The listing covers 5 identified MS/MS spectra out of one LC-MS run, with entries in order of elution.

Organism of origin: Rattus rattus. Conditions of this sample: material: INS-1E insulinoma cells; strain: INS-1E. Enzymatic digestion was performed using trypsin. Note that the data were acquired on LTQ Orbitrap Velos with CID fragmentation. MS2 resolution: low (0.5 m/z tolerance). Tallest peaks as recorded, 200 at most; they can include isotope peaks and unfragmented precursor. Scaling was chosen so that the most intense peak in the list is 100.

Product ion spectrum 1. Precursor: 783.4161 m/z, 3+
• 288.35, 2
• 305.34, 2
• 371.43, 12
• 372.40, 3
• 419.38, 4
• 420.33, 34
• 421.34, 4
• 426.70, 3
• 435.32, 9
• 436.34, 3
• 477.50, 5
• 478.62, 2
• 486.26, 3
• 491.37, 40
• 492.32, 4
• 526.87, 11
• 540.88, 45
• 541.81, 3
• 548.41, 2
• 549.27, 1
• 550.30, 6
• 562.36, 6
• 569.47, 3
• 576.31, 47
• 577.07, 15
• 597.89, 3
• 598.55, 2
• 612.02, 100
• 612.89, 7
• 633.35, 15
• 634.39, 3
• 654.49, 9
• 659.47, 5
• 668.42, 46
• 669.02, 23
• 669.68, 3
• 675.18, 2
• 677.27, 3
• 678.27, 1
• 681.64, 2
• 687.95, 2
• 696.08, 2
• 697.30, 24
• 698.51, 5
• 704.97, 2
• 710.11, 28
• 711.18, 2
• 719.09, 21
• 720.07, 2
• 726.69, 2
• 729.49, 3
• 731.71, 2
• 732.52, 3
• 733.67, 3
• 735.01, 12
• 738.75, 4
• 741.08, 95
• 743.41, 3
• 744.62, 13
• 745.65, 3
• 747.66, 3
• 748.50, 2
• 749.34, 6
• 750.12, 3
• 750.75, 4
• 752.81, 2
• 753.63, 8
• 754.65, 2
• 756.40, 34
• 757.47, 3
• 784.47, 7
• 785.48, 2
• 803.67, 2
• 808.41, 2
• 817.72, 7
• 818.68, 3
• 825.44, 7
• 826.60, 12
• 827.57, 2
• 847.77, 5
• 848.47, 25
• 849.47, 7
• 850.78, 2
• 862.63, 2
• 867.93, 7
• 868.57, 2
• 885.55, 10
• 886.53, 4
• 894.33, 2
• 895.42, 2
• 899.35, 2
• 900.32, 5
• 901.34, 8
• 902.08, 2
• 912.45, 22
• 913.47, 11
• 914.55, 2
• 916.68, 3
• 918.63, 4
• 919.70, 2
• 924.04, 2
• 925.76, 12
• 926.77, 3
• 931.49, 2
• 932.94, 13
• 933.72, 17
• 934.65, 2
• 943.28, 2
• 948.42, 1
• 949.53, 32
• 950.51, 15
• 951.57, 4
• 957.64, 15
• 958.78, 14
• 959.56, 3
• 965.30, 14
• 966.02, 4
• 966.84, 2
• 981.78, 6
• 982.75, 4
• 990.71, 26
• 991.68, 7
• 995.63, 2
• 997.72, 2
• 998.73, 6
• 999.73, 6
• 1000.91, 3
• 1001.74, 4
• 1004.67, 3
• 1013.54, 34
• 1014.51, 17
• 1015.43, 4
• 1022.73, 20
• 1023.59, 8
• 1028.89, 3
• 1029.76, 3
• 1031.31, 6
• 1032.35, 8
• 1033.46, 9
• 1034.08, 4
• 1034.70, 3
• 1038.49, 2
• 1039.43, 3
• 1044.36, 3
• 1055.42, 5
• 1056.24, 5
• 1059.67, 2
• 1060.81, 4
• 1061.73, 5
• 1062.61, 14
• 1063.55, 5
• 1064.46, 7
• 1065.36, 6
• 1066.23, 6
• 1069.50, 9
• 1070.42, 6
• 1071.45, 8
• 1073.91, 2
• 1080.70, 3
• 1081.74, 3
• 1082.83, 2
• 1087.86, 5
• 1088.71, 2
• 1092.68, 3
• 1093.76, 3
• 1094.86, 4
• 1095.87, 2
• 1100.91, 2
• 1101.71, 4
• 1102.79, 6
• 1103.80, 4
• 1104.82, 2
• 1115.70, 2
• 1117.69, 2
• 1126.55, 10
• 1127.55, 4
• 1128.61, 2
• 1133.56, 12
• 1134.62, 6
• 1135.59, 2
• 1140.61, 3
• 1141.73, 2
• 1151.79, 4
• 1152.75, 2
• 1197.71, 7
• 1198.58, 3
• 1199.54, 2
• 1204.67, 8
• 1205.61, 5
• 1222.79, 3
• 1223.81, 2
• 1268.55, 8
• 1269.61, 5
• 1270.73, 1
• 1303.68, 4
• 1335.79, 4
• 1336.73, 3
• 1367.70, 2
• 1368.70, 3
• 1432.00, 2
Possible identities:
- (+304.21)-DK(+304.21)EVAALTSQM(+15.99)DM(+15.99)LR	99%
Modifications: an iTRAQ 8-plex tag on the N-terminus, an iTRAQ 8-plex tag on K2, oxidation on M11 and oxidation on M13; Error: -3.1 ppm; Backbone bonds with an ion: 11 of 14; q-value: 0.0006
Peak identities:
* 612.02 = b6++
* 576.31 = b5++
* 668.42 = b7++
* 540.88 = b4++
* 491.37 = b3++
* 420.33 = b1
* 1013.54 = y8
* 710.11 = b8-H2O++
* 697.30 = y5
* 912.45 = y7
* 719.09 = b8++
* 1014.51 = y8 13C
* 957.64 = b12++
* 965.30 = y14++
* 1062.61 = b4-H2O
* 826.60 = b10++
* 913.47 = y7 13C
* 1126.55 = y9
* 435.32 = y3
* 1204.67 = b6-H2O
* 753.63 = b9-H2O++
* 825.44 = y6
* 1197.71 = y10
* 550.30 = y4
* 981.78 = b3
* 1063.55 = b4-H2O 13C
* 1205.61 = b6-H2O 13C
* 1127.55 = y9 13C
* 421.34 = b1 13C
* 1151.79 = b5
* 1335.79 = b7
* 982.75 = b3 13C
* 1198.58 = y10 13C
* 1080.70 = b4
* 436.34 = y3 13C
* 1336.73 = b7 13C
* 1222.79 = b6
* 1367.70 = y12
* 1223.81 = b6 13C
* 1152.75 = b5 13C

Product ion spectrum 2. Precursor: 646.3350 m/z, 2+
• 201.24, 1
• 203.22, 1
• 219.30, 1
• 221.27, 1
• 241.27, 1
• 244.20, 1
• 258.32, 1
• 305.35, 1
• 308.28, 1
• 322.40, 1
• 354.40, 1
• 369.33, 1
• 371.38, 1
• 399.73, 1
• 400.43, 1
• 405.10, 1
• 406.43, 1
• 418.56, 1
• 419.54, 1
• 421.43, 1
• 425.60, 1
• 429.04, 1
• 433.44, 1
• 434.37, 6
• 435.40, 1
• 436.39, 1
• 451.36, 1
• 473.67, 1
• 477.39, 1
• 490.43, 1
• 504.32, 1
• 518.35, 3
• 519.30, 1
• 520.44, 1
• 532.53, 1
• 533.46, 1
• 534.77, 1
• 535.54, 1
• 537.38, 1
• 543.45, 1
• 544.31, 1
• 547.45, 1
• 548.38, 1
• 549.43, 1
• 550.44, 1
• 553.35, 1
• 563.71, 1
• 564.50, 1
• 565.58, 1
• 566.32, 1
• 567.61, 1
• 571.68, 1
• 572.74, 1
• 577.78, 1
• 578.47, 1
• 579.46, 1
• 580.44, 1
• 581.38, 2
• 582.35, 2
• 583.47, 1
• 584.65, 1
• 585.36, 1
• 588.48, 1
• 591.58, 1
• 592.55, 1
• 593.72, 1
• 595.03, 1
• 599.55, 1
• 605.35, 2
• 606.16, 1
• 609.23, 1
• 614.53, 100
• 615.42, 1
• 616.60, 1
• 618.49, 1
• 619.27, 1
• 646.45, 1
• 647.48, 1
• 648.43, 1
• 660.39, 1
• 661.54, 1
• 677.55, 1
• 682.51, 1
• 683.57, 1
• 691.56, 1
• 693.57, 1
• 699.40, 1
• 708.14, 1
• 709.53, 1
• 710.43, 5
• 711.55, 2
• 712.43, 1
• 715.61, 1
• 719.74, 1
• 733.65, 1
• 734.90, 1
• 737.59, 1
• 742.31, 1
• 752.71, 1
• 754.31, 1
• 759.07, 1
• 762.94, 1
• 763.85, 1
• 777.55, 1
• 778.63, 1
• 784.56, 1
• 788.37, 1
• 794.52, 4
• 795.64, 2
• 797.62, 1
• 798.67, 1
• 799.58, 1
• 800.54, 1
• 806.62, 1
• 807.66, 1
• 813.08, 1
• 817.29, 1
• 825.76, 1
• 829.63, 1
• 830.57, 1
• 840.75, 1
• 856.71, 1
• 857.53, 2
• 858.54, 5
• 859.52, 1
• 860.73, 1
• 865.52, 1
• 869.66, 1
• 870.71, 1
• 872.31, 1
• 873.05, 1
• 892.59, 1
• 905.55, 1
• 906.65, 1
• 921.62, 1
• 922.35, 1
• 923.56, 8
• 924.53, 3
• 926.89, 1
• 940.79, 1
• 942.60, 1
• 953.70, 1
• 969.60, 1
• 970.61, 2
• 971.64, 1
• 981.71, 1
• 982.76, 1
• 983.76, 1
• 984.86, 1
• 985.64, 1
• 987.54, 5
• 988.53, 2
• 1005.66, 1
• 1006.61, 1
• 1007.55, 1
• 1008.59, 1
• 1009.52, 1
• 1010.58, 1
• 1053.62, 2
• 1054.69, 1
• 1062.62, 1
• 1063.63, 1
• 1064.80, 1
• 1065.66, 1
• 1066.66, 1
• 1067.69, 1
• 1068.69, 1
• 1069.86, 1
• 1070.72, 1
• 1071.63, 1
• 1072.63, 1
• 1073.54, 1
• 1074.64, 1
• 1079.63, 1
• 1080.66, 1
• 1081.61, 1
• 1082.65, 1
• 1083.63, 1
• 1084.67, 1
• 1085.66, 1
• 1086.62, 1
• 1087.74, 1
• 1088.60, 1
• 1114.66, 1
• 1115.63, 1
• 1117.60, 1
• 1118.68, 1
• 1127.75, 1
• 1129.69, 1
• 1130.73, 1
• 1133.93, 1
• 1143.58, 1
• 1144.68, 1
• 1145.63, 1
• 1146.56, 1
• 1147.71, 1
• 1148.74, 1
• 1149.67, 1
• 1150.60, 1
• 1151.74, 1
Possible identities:
- (+304.21)-EFEFLM(+15.99)R	90%
Modifications: an iTRAQ 8-plex tag on the N-terminus and oxidation on M6; Error: -2.4 ppm; Backbone bonds with an ion: 4 of 6; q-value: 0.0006
Peak identities:
* 434.37 = b1
* 858.54 = y6
* 710.43 = b3
* 970.61 = b5
* 582.35 = y4
* 857.53 = b4
* 435.40 = b1 13C
* 859.52 = y6 13C
* 971.64 = b5 13C
* 583.47 = y4 13C

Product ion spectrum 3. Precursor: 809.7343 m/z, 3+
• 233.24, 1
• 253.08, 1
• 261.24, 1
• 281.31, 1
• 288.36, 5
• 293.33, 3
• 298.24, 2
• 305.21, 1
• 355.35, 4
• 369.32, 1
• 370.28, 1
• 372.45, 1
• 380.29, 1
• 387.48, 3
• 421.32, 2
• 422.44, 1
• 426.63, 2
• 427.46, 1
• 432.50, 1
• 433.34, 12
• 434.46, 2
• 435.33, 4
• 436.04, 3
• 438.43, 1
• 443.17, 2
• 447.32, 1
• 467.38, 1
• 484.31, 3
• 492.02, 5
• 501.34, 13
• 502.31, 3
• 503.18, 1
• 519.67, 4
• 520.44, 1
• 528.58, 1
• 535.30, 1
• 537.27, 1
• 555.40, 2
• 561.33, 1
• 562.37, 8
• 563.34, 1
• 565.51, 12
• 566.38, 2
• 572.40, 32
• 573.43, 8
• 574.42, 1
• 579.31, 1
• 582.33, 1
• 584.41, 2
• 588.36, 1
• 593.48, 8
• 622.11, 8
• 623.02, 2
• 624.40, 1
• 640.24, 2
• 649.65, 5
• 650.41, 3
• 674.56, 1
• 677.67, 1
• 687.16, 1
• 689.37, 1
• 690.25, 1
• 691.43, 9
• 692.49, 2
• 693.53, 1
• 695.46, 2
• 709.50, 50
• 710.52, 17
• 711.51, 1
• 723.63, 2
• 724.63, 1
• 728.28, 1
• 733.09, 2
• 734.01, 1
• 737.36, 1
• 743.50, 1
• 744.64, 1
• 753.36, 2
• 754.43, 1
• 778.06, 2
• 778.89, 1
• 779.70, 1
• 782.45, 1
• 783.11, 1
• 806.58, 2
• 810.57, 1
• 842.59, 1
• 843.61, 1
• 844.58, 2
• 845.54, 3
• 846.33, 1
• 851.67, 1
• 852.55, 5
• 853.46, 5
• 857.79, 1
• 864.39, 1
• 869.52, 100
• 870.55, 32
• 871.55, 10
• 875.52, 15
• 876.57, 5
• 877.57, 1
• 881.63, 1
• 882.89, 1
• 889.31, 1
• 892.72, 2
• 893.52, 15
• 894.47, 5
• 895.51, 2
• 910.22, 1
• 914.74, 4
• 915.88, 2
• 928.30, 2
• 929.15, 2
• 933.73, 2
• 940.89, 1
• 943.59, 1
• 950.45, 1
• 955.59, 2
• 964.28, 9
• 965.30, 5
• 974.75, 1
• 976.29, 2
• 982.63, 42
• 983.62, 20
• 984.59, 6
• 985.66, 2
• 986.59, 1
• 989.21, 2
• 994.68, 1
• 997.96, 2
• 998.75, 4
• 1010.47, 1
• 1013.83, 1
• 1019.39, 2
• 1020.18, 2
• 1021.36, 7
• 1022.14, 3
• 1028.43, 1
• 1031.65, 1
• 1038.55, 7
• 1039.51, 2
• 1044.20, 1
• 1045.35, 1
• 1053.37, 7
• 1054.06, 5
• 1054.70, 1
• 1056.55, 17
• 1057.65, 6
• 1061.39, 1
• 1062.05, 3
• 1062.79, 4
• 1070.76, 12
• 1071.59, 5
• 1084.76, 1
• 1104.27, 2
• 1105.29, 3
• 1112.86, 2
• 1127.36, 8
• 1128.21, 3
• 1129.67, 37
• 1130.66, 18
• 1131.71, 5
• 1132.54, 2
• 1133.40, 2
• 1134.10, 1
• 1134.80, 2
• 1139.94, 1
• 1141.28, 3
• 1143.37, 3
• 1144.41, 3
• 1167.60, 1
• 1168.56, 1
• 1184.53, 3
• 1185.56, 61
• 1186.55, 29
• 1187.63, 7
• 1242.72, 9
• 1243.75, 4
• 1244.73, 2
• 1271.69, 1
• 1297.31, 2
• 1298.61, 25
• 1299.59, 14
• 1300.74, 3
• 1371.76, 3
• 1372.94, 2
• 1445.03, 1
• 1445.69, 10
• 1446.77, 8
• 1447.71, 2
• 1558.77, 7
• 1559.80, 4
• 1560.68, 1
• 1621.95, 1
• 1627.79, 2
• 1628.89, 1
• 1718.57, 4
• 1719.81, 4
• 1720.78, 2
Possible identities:
- (+304.21)-QEEDSYEIFIC(+57.02)HANVIR	99%
Modifications: an iTRAQ 8-plex tag on the N-terminus and carbamidomethylation on C11; Error: -1.3 ppm; Backbone bonds with an ion: 15 of 16; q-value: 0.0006
Peak identities:
* 869.52 = y7
* 1185.56 = b7
* 709.50 = y6
* 982.63 = y8
* 1129.67 = y9
* 870.55 = y7 13C
* 572.40 = y5
* 1186.55 = b7 13C
* 1298.61 = b8
* 983.62 = y8 13C
* 1130.66 = y9 13C
* 1056.55 = b6
* 710.52 = y6 13C
* 875.52 = b5-H2O
* 893.52 = b5
* 1299.59 = b8 13C
* 501.34 = y4
* 1070.76 = b15++
* 433.34 = b1
* 565.51 = y9++
* 1445.69 = b9
* 691.43 = b3
* 1242.72 = y10
* 964.28 = b13++
* 593.48 = b7++
* 1127.36 = b16++
* 573.43 = y5 13C
* 622.11 = y10++
* 1446.77 = b9 13C
* 562.37 = b2
* 1038.55 = b6-H2O
* 1558.77 = b10
* 1057.65 = b6 13C
* 288.36 = y2
* 876.57 = b5-H2O 13C
* 492.02 = y8++
* 852.55 = y7-NH3
* 894.47 = b5 13C
* 1559.80 = b10 13C
* 1243.75 = y10 13C
* 435.33 = y7++
* 355.35 = y6++
* 1371.76 = y11
* 387.48 = y3
* 502.31 = y4 13C
* 484.31 = y4-NH3
* 1372.94 = y11 13C
* 434.46 = b1 13C
* 563.34 = b2 13C

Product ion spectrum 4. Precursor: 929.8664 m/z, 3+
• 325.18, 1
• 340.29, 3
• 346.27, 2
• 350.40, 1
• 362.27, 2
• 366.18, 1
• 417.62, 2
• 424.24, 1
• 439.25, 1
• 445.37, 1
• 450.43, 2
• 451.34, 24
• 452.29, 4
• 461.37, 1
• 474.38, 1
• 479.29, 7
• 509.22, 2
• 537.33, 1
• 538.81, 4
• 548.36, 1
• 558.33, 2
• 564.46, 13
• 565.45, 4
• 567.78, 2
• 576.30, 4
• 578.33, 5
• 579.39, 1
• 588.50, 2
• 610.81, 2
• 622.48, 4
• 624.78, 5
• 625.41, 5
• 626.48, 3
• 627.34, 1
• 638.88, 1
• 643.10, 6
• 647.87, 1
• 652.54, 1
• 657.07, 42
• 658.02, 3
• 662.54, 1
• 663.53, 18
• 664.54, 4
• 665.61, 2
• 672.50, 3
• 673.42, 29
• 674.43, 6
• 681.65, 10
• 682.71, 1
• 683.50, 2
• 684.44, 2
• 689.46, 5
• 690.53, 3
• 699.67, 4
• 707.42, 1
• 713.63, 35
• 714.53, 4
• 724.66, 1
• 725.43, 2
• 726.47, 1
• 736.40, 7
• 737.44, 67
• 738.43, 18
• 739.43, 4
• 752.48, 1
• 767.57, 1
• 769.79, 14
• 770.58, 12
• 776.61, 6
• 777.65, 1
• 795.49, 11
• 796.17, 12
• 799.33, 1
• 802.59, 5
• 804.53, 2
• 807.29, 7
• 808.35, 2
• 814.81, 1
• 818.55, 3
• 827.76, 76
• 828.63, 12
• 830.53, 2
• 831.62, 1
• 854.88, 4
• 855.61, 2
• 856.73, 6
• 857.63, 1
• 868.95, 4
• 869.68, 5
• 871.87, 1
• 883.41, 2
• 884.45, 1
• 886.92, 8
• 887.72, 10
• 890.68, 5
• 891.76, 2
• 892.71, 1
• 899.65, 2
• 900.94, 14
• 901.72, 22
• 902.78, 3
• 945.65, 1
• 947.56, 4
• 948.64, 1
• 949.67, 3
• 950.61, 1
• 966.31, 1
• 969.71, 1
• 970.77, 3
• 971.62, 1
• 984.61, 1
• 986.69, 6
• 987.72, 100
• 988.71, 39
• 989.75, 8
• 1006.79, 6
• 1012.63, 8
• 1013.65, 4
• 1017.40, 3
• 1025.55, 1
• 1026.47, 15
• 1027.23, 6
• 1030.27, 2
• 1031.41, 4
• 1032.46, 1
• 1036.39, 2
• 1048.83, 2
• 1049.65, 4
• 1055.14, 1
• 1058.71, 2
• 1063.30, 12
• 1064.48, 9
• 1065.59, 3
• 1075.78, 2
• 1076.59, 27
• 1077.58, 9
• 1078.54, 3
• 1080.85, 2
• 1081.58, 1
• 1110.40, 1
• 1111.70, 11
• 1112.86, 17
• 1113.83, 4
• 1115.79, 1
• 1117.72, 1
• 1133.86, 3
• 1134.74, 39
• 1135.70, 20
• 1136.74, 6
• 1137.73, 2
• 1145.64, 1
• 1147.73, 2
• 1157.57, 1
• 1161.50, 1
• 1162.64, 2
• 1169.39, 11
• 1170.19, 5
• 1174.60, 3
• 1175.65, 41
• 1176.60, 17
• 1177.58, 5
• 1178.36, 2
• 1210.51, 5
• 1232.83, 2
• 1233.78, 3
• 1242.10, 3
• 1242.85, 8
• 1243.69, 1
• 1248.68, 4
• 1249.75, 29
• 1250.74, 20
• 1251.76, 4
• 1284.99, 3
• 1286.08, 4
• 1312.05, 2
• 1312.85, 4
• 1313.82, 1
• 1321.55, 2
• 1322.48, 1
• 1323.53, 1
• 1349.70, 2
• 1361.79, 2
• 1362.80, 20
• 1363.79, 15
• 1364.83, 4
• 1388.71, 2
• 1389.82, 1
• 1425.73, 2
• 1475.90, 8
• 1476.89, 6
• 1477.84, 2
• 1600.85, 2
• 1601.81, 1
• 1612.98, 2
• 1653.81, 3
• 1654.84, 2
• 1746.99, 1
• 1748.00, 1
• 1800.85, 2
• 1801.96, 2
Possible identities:
- (+304.21)-GM(+15.99)LDPLEVHLLDFPNIVIK(+304.21)	99%
Modifications: an iTRAQ 8-plex tag on the N-terminus, oxidation on M2 and an iTRAQ 8-plex tag on K19; Error: -3.3 ppm; Backbone bonds with an ion: 16 of 18; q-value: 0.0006
Peak identities:
* 987.72 = y6
* 827.76 = b12++
* 737.44 = b4
* 657.07 = b9++
* 1175.65 = b8
* 1134.74 = y7
* 988.71 = y6 13C
* 713.63 = b10++
* 1249.75 = y8
* 1076.59 = b7
* 451.34 = y1
* 1135.70 = y7 13C
* 1250.74 = y8 13C
* 1362.80 = y9
* 663.53 = y3
* 1112.86 = b17++
* 1176.60 = b8 13C
* 1363.79 = y9 13C
* 1026.47 = y15++
* 900.94 = b13++
* 769.79 = b11++
* 564.46 = y2
* 1063.30 = b16++
* 1169.39 = b18++
* 1077.58 = b7 13C
* 1475.90 = y10
* 856.73 = y12++
* 1476.89 = y10 13C
* 776.61 = y4
* 890.68 = y5
* 625.41 = y8++
* 664.54 = y3 13C
* 565.45 = y2 13C
* 452.29 = y1 13C
* 947.56 = b6
* 1312.85 = b9
* 622.48 = b3
* 1653.81 = b12
* 949.67 = b14++
* 1425.73 = b10
* 509.22 = b2
* 891.76 = y5 13C
* 1654.84 = b12 13C
* 1313.82 = b9 13C
* 948.64 = b6 13C
* 777.65 = y4 13C

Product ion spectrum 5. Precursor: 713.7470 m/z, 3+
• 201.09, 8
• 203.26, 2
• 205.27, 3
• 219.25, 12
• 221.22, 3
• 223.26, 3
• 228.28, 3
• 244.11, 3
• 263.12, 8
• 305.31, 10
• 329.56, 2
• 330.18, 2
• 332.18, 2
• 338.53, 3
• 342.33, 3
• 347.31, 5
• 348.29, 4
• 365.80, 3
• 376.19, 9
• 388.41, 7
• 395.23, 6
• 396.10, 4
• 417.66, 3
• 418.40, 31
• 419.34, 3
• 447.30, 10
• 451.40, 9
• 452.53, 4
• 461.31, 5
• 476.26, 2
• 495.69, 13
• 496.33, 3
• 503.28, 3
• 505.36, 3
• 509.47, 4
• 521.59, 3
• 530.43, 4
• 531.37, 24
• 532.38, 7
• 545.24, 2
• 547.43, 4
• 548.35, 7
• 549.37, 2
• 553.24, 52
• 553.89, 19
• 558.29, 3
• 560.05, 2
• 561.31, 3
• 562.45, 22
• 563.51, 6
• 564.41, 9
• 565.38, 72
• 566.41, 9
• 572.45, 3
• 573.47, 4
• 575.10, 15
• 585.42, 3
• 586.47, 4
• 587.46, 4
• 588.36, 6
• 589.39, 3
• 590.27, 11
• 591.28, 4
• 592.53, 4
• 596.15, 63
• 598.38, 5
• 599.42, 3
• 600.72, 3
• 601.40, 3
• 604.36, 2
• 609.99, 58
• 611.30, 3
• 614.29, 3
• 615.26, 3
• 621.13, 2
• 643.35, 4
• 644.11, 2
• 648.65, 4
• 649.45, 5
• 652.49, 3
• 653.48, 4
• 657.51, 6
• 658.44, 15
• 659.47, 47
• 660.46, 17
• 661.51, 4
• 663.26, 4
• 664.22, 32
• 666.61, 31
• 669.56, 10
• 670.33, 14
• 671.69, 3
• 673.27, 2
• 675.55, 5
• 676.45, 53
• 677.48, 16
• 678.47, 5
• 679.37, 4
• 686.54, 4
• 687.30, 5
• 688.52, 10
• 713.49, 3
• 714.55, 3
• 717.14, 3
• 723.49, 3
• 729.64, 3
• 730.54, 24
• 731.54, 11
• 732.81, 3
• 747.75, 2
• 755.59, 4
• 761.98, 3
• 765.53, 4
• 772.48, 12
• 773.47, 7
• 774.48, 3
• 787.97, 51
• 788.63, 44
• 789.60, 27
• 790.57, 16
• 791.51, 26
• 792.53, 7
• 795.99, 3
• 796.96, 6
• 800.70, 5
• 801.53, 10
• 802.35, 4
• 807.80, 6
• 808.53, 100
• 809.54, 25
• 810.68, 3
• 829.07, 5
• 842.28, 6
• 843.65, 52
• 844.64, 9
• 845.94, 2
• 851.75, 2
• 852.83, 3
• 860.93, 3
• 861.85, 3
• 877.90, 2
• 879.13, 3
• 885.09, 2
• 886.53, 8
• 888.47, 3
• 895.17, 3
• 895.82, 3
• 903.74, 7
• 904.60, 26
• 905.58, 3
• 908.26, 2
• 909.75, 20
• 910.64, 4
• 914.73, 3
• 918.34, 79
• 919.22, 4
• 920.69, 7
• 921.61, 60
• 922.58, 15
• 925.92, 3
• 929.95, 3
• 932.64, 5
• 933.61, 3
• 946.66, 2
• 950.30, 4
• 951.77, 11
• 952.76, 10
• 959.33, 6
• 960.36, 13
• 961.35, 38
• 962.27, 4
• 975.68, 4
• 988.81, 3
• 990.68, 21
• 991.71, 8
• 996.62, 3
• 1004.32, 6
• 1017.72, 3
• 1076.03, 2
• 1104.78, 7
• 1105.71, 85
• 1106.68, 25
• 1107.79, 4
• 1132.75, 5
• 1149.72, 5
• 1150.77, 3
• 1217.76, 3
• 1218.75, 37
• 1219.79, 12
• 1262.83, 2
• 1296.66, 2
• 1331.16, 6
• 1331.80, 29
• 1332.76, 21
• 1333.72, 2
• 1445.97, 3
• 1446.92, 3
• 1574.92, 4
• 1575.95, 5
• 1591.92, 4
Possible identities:
- (+304.21)-LLQALM(+15.99)DILNEK(+304.21)N	99%
Modifications: an iTRAQ 8-plex tag on the N-terminus, oxidation on M6 and an iTRAQ 8-plex tag on K12; Error: -1.8 ppm; Backbone bonds with an ion: 11 of 12; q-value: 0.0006
Peak identities:
* 808.53 = y4
* 1105.71 = b7
* 565.38 = y2
* 921.61 = y5
* 609.99 = b8++
* 676.45 = y3-H2O
* 843.65 = b5
* 553.24 = b7++
* 787.97 = b11++
* 659.47 = b3
* 1218.75 = b8
* 666.61 = b9++
* 418.40 = b1
* 1331.80 = b9
* 904.60 = y5-NH3
* 791.51 = y4-NH3
* 1106.68 = b7 13C
* 809.54 = y4 13C
* 730.54 = b4
* 531.37 = b2
* 990.68 = b6
* 1332.76 = b9 13C
* 660.46 = b3 13C
* 922.58 = y5 13C
* 495.69 = b6++
* 1219.79 = b8 13C
* 731.54 = b4 13C
* 844.64 = b5 13C
* 566.41 = y2 13C
* 991.71 = b6 13C
* 532.38 = b2 13C
* 792.53 = y4-NH3 13C
* 1149.72 = y7
* 1575.95 = b11 13C
* 1574.92 = b11
* 419.34 = b1 13C
* 1445.97 = b10
* 905.58 = y5-NH3 13C
* 1446.92 = b10 13C
* 1150.77 = y7 13C
* 1296.66 = y8